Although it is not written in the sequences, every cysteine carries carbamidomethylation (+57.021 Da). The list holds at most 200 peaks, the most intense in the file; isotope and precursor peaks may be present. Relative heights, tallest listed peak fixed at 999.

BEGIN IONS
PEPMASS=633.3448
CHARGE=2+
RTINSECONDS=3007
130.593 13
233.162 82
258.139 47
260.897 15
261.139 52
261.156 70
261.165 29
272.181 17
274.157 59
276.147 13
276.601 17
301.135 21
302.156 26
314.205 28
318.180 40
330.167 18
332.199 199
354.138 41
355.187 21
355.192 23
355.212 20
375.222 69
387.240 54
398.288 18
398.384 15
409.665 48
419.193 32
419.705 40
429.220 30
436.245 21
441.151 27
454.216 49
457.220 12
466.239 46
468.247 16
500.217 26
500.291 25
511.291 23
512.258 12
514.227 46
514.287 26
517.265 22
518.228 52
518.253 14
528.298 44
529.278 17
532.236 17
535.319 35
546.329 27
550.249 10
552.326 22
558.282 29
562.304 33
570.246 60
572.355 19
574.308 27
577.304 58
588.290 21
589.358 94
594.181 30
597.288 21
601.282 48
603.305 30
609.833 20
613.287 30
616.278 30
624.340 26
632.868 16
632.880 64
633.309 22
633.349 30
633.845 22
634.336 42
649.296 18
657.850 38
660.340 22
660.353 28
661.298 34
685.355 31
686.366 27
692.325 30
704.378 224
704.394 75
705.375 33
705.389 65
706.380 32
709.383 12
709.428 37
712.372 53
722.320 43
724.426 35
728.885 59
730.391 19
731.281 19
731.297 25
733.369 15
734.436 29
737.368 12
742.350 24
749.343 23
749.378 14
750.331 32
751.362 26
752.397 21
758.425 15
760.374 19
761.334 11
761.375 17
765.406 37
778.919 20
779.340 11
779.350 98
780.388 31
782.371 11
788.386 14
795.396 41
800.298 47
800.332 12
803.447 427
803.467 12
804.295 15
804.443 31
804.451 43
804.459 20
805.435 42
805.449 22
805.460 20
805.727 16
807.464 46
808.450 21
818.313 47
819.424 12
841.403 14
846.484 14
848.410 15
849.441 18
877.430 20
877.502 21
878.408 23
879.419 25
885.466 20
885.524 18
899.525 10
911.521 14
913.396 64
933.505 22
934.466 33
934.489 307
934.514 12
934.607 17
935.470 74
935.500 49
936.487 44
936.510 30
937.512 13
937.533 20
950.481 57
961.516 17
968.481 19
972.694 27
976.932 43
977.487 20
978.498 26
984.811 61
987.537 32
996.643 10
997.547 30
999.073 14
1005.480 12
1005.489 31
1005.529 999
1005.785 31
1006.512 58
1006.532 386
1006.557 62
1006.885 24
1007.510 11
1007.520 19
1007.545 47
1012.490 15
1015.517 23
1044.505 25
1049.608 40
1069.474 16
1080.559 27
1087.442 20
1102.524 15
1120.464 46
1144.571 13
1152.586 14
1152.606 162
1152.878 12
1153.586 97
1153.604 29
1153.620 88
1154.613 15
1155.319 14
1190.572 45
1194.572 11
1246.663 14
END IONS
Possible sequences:
#1 IFAMVDTIVEK - 99%
Chemical formula: C58H96N12O17S | Calculated monoisotopic mass: 1264.6737 Da | Mass error: +1.1 ppm | Explained intensity: 39% | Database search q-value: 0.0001 | From protein: Uncharacterized protein (NEF87_000185, A0ABY6HK56)
Fragment assignments:
y3 375.222
y5 589.358
y6 704.378
y7 803.447
y8 934.489
y9 1005.529
y10 1152.606
b2 261.156
b3 332.199
b5 562.304
y2-H2O 258.139
y9-H2O 987.537
b7-H2O 760.374
a2 233.162
p-H2O²⁺ 624.340
internal TIV 314.205
internal DTI 330.167
y6 iso1 705.375
b7-H2O iso1 761.375
y9 iso1 1006.532
y10 iso1 1153.604
y10 iso2 1154.613

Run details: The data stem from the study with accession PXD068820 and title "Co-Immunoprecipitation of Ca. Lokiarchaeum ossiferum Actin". The sample comes from Candidatus Lokiarchaeum ossiferum. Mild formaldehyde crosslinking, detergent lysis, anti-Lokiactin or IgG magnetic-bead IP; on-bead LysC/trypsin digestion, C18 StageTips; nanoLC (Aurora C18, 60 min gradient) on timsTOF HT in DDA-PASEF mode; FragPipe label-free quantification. Sample conditions: material: formaldehyde-crosslinked cell lysate; treatment: anti-Lokiactin antibody pull-down; extract: immunoprecipitation, on-bead digest. Protein digestion was performed with trypsin. Tandem mass spectra were obtained on timsTOF HT.